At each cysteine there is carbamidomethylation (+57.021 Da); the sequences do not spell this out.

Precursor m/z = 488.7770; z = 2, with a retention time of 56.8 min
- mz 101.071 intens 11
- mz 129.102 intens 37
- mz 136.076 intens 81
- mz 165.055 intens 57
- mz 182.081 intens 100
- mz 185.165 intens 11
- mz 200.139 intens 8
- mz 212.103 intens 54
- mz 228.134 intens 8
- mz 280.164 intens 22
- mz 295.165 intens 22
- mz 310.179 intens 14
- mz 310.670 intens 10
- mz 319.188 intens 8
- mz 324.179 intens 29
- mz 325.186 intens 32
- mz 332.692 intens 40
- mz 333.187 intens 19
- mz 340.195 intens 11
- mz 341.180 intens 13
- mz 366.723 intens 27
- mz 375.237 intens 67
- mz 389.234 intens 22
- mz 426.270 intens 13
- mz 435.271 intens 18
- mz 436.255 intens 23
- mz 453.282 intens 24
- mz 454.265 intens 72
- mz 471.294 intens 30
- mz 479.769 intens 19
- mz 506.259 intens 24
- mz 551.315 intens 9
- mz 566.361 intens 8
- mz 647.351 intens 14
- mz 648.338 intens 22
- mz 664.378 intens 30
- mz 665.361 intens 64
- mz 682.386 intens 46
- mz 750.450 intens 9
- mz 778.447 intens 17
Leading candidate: QTKIPNIY (good, 90%)
PTMs: none; Elemental formula: C45H73N11O13; Protein match: Dihydrolipoyl dehydrogenase, mitochondrial (DLD, P09622); Protein positions: 344-351; Species: Homo sapiens; Precursor neutral mass: 975.539 Da
Marked peaks:
y1 182.081
y2 295.165
y4 506.259
b4 471.294
b6 682.386
b2-H2O 212.103
b3-H2O 340.195
b3-NH3 341.180
b4-H2O 453.282
b4-NH3 454.265
b5-NH3 551.315
b6-H2O 664.378
b6-NH3 665.361
b6-H2O^2 332.692
b6-NH3^2 333.187
b7-NH3 778.447
b7-H2O^2 389.234
a1 101.071
parent-H2O^2 479.769
int(NI-CO) 200.139
int(NI) 228.134
int(IPN) 325.186
Imm-Y 136.076

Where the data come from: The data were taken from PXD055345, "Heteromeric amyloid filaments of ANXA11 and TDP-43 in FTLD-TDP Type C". The sample is from Homo sapiens. Experimental condition: material: prefrontal cortex, sarkosyl-insoluble filament extract; clinical group: FTLD-TDP type C; extract: sarkosyl-insoluble, chymotrypsin digest; fraction: 3. Digested with chymotrypsin. Mass spectrometer Q Exactive Plus, fragmentation HCD.